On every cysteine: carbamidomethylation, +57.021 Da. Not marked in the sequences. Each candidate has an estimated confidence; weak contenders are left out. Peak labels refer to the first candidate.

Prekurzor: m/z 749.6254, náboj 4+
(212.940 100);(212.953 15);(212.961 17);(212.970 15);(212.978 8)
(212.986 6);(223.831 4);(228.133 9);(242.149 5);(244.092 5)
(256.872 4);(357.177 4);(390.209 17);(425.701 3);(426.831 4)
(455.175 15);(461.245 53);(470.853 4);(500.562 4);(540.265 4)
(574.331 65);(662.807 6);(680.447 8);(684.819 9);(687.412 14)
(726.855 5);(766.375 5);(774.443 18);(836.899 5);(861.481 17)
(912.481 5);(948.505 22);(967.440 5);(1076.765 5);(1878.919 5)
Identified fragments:
ion	m/z
b2	228.13
internal LQ	242.15
internal QD	244.09
b3	357.18
y3	390.21
b4-NH3	455.18
y4	461.25
y5	574.33
y6	687.41
b7-H2O	766.38
y7	774.44
b15-H2O 2+	836.90
y8	861.48
y9	948.51
b17 2+	967.44
Best candidate: QVEDLQATFSSIHSFQDLSSSILAQSR isolated at M+1
Confidence in the match: fairly confident
Other candidates: -
Molecular formula: C129H204N36O46
Theoretical neutral mass: 2993.4730 Da
Matched intensity: 53%
Backbone bonds with an ion: 10 of 26
Taxon: Homo sapiens
Residues whose order the peaks leave open: Q1-V2, D4-D17, Q25-R27

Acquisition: Sample from Homo sapiens. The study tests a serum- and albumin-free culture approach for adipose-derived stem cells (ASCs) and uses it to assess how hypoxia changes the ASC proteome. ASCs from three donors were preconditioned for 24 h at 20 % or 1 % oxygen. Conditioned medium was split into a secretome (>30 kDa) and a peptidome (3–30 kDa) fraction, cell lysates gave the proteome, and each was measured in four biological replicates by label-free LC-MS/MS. Recorded for this sample: strain: primary adipose-derived stem cells; medium: StemPro E8 serum- and albumin-free medium; time: 24 h preconditioning; method: nanoUPLC C18 reversed phase, Q Exactive Plus, positive mode, label-free. The protease used was trypsin. Precursor fragmentation: HCD.